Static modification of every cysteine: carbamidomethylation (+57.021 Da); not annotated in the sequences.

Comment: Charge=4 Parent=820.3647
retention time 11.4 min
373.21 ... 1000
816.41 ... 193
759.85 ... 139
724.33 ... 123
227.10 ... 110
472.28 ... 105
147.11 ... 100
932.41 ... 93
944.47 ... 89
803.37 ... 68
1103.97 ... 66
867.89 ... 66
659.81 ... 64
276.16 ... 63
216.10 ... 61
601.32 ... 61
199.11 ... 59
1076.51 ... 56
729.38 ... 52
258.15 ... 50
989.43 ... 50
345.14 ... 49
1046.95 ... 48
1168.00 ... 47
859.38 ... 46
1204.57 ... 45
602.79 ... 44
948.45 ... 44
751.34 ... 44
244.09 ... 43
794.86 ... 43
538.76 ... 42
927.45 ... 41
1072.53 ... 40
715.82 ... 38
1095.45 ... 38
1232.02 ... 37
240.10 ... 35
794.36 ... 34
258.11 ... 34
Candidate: RKELEM(diox)EQQNEASEENNDQQSQEVPEK [moderate, 80%]; else other [very weak, 20%]
Ion assignments: 147.11 -> y1 | 276.16 -> y2 | 373.21 -> y3 | 472.28 -> y4 | 601.32 -> y5 | 729.38 -> y6 | 816.41 -> y7 | 944.47 -> y8 | 1072.53 -> y9 | 948.45 -> b7 | 1076.51 -> b8 | 538.76 -> b8^2+ | 1204.57 -> b9 | 602.79 -> b9^2+ | 659.81 -> b10^2+ | 724.33 -> b11^2+ | 759.85 -> b12^2+ | 803.37 -> b13^2+ | 867.89 -> b14^2+ | 932.41 -> b15^2+ | 989.43 -> b16^2+ | 1103.97 -> b18^2+ | 1168.00 -> b19^2+ | 1232.02 -> b20^2+ | 258.15 -> y2-18 | 927.45 -> y8-17 | 715.82 -> b11-17^2+ | 751.34 -> b12-17^2+ | 794.36 -> b13-18^2+ | 794.86 -> b13-17^2+ | 859.38 -> b14-17^2+ | 1095.45 -> b18-17^2+ | 199.11 -> internal PE-28 | 216.10 -> internal QS | 227.10 -> internal PE | 240.10 -> internal EQ-18 | 244.09 -> internal NE | 258.11 -> internal EQ | 345.14 -> internal SQE

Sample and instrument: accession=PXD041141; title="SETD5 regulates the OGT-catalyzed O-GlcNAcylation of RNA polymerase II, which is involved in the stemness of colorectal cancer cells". Sample source (organism): Homo sapiens. Sample conditions: material: cells; genotype: overexpression of Flag-tagged SETD5 and OGT; treatment: Thiamet-G (OGA inhibitor); extract: anti-FLAG immunoprecipitation, SETD5 gel band in-gel tryptic digest. The digesting enzyme was trypsin. Spectra were recorded on Orbitrap Fusion Lumos using HCD fragmentation.